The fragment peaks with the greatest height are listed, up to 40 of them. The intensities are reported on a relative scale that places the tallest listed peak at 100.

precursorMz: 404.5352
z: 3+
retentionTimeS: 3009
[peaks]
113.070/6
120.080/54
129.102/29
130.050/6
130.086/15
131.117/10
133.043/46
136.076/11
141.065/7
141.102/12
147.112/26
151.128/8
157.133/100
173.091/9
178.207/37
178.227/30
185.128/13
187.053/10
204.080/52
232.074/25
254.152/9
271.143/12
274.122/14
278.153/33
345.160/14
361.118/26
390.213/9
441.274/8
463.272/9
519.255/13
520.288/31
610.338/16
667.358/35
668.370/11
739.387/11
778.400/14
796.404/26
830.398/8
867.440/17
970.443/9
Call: ALC(cam)AEFK(gg)MK, 0.99
Modified residues: carbamidomethylation on C3 and a diglycine remnant of ubiquitin on K7
Formula: C52H86N14O15S2
Calculated monoisotopic mass: 1210.5838 Da
Mass error: -0.1 ppm
Explained intensity: 69%
Annotated peaks: F immonium at 120.080, y1-H2O at 129.102, y1-NH3 at 130.086, C(cam) immonium at 133.043, y1 at 147.112, a2 at 157.133, b2 at 185.128, internal C(cam)A-CO at 204.080, internal C(cam)A at 232.074, internal LC(cam) at 274.122, y2 at 278.153, b3 at 345.160, internal C(cam)AE at 361.118, internal FK(gg) at 390.213, internal EFK(gg) at 519.255, y3 at 520.288, y4 at 667.358, y5 at 796.404, y6 at 867.440

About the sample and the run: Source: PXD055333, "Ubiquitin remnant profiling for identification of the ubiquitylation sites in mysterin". Source species: Homo sapiens. Conditions of this sample: strain: HEK293T; material: cells; extract: K-ε-GG ubiquitin remnant peptide enrichment. Enzyme: trypsin. Spectra from Orbitrap Fusion Lumos, fragmentation method HCD.